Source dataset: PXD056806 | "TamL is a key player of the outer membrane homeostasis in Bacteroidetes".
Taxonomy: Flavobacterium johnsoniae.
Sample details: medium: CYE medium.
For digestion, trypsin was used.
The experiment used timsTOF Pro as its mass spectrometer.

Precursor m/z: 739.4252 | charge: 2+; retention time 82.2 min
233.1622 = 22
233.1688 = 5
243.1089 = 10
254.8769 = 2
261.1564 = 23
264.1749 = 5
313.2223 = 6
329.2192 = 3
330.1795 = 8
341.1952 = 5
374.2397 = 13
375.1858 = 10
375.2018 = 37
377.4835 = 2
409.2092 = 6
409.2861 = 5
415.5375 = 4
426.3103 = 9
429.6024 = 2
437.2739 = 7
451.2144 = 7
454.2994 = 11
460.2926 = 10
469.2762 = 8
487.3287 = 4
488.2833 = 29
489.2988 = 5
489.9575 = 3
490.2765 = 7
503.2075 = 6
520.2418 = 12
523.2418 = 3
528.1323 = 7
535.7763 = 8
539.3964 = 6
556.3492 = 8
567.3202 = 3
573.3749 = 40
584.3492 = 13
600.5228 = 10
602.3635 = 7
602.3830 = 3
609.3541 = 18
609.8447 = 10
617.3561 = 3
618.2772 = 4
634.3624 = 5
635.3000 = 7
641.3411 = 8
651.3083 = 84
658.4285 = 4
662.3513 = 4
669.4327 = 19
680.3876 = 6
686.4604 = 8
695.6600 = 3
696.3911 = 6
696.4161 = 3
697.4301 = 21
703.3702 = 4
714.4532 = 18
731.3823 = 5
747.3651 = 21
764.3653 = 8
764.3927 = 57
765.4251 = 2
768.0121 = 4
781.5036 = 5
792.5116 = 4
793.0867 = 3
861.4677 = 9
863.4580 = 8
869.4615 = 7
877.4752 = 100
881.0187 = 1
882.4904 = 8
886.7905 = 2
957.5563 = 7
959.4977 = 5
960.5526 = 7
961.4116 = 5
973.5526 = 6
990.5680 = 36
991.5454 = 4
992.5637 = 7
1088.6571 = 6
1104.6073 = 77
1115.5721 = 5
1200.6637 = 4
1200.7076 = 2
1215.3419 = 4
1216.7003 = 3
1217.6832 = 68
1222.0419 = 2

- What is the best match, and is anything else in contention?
  #1 IFLNLLLNQFDK (almost certain, 99%)

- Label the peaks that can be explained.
  877.4752 -> y7, 651.3083 -> y5, 1104.6073 -> y9, 1217.6832 -> y10, 764.3927 -> y6, 375.2018 -> int(FLN), 990.5680 -> y8, 488.2833 -> b4, 261.1564 -> b2, 233.1622 -> a2, 697.4301 -> b6-NH3, 747.3651 -> y6-NH3, 609.3541 -> y10²⁺, 714.4532 -> b6, 374.2397 -> b3, 584.3492 -> b5-NH3, 520.2418 -> y4-NH3, 454.2994 -> int(LNLL), 460.2926 -> a4, 243.1089 -> int(NQ), 469.2762 -> int(LLNQ), 686.4604 -> a6, 409.2092 -> y3, 973.5526 -> y8-NH3, 1200.6637 -> y10-NH3, 1216.7003 -> b10

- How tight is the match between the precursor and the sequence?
  The theoretical value, m/z 739.4243, yields a relative error of +1.2 ppm.